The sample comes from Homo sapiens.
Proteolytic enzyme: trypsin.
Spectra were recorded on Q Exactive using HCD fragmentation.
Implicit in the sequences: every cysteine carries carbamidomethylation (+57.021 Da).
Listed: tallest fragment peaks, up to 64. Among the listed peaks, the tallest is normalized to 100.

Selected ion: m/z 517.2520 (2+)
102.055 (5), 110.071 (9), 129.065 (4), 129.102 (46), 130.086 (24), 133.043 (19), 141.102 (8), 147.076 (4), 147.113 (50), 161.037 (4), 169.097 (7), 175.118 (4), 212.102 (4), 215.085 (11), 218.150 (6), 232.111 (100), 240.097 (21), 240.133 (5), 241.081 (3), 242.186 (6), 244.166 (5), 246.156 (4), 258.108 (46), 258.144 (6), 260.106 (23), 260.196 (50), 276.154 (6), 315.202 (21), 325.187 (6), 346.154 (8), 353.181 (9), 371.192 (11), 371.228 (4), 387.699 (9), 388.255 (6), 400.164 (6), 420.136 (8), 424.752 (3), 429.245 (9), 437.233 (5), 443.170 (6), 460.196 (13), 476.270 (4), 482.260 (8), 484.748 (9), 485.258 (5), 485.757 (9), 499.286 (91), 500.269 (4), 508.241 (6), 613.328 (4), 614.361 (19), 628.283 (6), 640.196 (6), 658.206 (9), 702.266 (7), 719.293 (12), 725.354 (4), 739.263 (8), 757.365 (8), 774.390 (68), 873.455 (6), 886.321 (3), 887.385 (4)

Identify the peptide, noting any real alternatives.
CVCGKNPAK - confident

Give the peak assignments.
129.102 y1-H2O, 130.086 y1-NH3, 133.043 a1, 141.102 internal-PA-CO, 147.113 y1, 169.097 internal-PA, 212.102 internal-NP, 218.150 y2, 232.111 a2, 260.106 b2, 315.202 y3, 346.154 internal-CGK, 387.699 y7^2, 400.164 b7-NH3^2, 420.136 b3, 429.245 y4, 437.233 y8^2, 460.196 internal-CGKN, 508.241 p-H2O^2, 614.361 y6, 702.266 b6-NH3, 719.293 b6, 757.365 y7-NH3, 774.390 y7, 873.455 y8, 887.385 b8

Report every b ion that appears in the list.
b2, b3, b6 and b8.

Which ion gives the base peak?
The ion at m/z 232.111 is a2, corresponding to the first 2 residues (CV), charge 1+, minus CO.

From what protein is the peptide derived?
Bifunctional glutamate/proline--tRNA ligase (EPRS1, P07814), residues 1495 to 1503.

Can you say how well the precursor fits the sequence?
m/z calculated: 517.2495. Resulting error: +4.8 ppm.